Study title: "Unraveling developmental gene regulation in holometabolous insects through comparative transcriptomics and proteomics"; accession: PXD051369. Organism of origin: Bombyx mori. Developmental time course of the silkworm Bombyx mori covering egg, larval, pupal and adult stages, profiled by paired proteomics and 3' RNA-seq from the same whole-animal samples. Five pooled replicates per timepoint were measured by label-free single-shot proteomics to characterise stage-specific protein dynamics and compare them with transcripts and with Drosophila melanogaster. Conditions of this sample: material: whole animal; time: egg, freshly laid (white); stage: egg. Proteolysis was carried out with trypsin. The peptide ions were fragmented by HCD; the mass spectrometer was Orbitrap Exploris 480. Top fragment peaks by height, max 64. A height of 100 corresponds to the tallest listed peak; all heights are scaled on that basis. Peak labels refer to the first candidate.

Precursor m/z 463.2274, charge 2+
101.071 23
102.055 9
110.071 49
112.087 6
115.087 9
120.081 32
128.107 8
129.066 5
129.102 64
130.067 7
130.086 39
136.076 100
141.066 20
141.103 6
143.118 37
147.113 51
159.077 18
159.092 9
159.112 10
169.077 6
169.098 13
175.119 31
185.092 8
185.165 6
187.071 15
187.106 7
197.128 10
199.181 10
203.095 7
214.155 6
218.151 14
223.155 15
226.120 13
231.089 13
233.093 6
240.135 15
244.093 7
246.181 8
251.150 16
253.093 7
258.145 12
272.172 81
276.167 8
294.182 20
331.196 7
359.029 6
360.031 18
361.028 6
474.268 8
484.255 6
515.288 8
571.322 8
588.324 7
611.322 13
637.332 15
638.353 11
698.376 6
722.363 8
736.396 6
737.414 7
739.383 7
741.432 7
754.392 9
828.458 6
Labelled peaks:
* 147.113 = y1
* 294.182 = y2
* 611.322 = y5
* 739.383 = y6
* 187.071 = b2
* 129.102 = y1-H2O
* 130.086 = y1-NH3
* 722.363 = y6-NH3
* 159.077 = a2
* 101.071 = Q immonium
* 120.081 = F immonium
Suggested sequence: ADQSMVFK
Posterior probability: 99%
Not ruled out: nothing close
Theoretical neutral mass: 924.4375 Da | Matched intensity: 28% | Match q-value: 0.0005 | Organism: Bombyx mori | Order not fixed by the main ion series: A1-D2, S4-V6